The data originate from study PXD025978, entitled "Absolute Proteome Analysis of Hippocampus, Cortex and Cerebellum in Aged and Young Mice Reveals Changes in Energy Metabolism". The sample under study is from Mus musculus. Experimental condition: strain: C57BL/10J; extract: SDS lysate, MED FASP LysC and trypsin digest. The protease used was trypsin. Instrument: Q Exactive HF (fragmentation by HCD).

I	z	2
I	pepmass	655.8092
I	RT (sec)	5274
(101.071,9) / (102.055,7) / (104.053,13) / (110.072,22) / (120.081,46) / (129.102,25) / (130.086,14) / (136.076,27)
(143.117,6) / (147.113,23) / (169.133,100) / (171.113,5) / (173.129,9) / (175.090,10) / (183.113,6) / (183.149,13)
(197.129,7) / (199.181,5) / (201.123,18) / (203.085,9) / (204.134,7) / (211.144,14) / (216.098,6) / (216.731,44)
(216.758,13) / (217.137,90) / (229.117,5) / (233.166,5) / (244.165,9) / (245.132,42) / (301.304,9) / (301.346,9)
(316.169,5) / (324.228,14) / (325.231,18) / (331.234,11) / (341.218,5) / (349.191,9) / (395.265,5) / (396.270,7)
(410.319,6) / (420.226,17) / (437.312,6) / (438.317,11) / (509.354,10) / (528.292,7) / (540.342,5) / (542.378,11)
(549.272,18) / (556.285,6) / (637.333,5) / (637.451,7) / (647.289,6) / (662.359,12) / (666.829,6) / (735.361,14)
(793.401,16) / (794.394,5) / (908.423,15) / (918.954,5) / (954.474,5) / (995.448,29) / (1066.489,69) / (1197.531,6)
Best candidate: LMASDMIEACVK
Reliability: almost certain, 99%
Mods: none
Precursor error: -3.2 ppm
Bond coverage: 10 of 11
Taxon: Mus musculus
Precursor neutral mass: 1309.604 Da
Order taken from the database: C10-V11
What each peak is: 147.11 is y(1) | 349.19 is y(3) | 420.23 is y(4) | 549.27 is y(5) | 662.36 is y(6) | 793.40 is y(7) | 908.42 is y(8) | 995.45 is y(9) | 1066.49 is y(10) | 1197.53 is y(11) | 245.13 is b(2) | 316.17 is b(3) | 129.10 is y(1)-18 | 130.09 is y(1)-17 | 217.14 is a(2) | 647.29 is parent-17(2+) | 102.06 is imm. E | 104.05 is imm. M